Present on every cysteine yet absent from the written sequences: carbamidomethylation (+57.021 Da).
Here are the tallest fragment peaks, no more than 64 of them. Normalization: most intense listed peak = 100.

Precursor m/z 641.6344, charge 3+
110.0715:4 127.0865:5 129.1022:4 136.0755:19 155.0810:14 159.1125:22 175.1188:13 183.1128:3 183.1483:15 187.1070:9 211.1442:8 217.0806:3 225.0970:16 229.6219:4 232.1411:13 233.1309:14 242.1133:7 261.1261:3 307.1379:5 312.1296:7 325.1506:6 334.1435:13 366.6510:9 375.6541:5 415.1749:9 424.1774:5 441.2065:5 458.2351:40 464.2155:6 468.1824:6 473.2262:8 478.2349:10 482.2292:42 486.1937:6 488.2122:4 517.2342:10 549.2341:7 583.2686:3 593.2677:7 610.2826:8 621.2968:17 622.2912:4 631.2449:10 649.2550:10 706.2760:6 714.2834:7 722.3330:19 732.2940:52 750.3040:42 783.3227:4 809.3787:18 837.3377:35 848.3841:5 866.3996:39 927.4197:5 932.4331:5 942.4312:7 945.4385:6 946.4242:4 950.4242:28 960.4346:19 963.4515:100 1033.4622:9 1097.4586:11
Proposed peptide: SHSSSYTPLPGSTYPEGR
Est. probability: 0.99
Mods: none | Neutral mass: 1921.881 Da | Stretches of unproven order: S1-H2, S12-T13, P15-E16
Fragment matches:
110.0715 4 imm. H
127.0865 5 int(PG-CO)
129.1022 4 unassigned
136.0755 19 imm. Y
155.0810 14 int(PG)
159.1125 22 unassigned
175.1188 13 y1
183.1128 3 unassigned
183.1483 15 int(PL-CO)
187.1070 9 unassigned
211.1442 8 int(PL)
217.0806 3 unassigned
225.0970 16 b2
229.6219 4 y4^2
232.1411 13 y2
233.1309 14 unassigned
242.1133 7 int(PGS)
261.1261 3 unassigned
307.1379 5 unassigned
312.1296 7 b3
325.1506 6 unassigned
334.1435 13 unassigned
366.6510 9 b7-H2O^2
375.6541 5 b7^2
415.1749 9 b8-H2O^2
424.1774 5 b8^2
441.2065 5 y4-NH3
458.2351 40 y4
464.2155 6 unassigned
468.1824 6 b5-H2O
473.2262 8 y9-H2O^2
478.2349 10 unassigned
482.2292 42 y9^2
486.1937 6 b5
488.2122 4 unassigned
517.2342 10 unassigned
549.2341 7 unassigned
583.2686 3 unassigned
593.2677 7 unassigned
610.2826 8 unassigned
621.2968 17 y5
622.2912 4 unassigned
631.2449 10 b6-H2O
649.2550 10 b6
706.2760 6 unassigned
714.2834 7 unassigned
722.3330 19 unassigned
732.2940 52 b7-H2O
750.3040 42 b7
783.3227 4 unassigned
809.3787 18 y7
837.3377 35 unassigned
848.3841 5 y8-H2O
866.3996 39 y8
927.4197 5 unassigned
932.4331 5 unassigned
942.4312 7 b9-H2O
945.4385 6 y9-H2O
946.4242 4 y9-NH3
950.4242 28 unassigned
960.4346 19 b9
963.4515 100 y9
1033.4622 9 unassigned
1097.4586 11 unassigned
Likely interfering peptide: SVM[Oxidation]IDEDMTAR (2+, m/z 642.28): b2 = 187.11; b3 = 334.14; y5 = 593.27; y7 = 837.34; y8 = 950.42; y9 = 1097.46

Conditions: The sample analysed here came from Mus musculus. The enzyme used for digestion was trypsin.